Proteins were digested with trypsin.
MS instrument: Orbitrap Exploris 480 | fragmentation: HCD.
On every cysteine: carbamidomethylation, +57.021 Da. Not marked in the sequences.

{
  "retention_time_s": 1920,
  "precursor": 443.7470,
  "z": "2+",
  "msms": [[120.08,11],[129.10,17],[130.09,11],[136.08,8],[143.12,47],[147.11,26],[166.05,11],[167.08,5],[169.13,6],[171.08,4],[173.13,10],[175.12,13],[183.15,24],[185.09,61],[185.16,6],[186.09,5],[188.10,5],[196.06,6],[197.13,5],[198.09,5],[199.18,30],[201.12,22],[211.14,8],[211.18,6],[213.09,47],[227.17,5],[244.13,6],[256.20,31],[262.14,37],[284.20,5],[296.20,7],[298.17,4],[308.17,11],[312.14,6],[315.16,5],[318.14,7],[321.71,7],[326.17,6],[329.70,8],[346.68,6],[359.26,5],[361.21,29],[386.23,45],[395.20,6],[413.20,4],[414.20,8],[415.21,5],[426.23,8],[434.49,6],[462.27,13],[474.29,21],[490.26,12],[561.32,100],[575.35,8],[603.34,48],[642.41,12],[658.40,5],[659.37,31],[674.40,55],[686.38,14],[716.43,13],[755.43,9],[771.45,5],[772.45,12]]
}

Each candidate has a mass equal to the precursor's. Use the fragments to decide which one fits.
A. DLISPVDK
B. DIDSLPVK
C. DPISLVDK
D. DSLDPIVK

DPISLVDK, candidate C. Number of matched b and y ions: 6 for A, 4 for B, 11 for C and 4 for D.

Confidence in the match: 99%
Fragment matches:
m/z 129.10: y1-H2O
m/z 130.09: y1-NH3
m/z 147.11: y1
m/z 173.13: int. IS-CO
m/z 183.15: int. PI-CO
m/z 185.09: a2
m/z 201.12: int. IS
m/z 211.14: int. PI
m/z 213.09: b2
m/z 244.13: y2-H2O
m/z 262.14: y2
m/z 298.17: a3
m/z 326.17: b3
m/z 361.21: y3
m/z 386.23: y7^2+
m/z 413.20: b4
m/z 474.29: y4
m/z 561.32: y5
m/z 674.40: y6
m/z 771.45: y7